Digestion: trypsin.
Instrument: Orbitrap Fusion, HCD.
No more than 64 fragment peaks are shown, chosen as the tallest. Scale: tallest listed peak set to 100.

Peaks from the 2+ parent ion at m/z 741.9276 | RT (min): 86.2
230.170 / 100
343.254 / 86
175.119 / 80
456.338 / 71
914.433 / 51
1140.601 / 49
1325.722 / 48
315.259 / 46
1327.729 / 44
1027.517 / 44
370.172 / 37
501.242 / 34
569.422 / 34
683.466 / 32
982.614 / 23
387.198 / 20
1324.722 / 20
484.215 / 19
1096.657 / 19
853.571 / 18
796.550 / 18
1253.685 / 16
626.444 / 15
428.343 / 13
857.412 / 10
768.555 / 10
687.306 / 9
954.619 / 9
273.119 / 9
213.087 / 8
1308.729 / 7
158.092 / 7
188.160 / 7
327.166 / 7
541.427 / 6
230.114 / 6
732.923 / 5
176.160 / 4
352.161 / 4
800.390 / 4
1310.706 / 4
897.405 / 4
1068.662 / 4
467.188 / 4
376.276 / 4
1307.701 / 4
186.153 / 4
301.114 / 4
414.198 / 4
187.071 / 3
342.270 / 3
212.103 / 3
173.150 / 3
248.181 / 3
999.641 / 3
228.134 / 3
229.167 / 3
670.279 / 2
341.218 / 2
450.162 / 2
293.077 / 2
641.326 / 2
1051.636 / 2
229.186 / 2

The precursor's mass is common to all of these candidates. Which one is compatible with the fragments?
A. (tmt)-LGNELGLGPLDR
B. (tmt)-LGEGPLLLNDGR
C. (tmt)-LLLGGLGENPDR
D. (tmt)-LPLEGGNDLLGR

C, i.e. (tmt)-LLLGGLGENPDR. Number of matched b and y ions: 4 for A, 4 for B, 19 for C and 4 for D.

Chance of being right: 99%
Peak labels:
* 175.119 = y1
* 387.198 = y3
* 501.242 = y4
* 687.306 = y6
* 800.390 = y7
* 857.412 = y8
* 914.433 = y9
* 1027.517 = y10
* 1140.601 = y11
* 343.254 = b1
* 456.338 = b2
* 569.422 = b3
* 626.444 = b4
* 683.466 = b5
* 796.550 = b6
* 853.571 = b7
* 982.614 = b8
* 1096.657 = b9
* 1308.729 = b11
* 158.092 = y1-NH3
* 273.119 = y2-NH3
* 370.172 = y3-NH3
* 484.215 = y4-NH3
* 670.279 = y6-NH3
* 897.405 = y9-NH3
* 315.259 = a1
* 428.343 = a2
* 541.427 = a3
* 768.555 = a6
* 954.619 = a8
* 1068.662 = a9
* 732.923 = precursor-H2O²⁺
* 187.071 = GE internal
* 212.103 = NP internal
* 213.087 = PD internal
* 228.134 = LGG internal
* 301.114 = GEN internal
* 341.218 = LLGG internal
* 414.198 = LGEN internal
* 230.170 = intact tag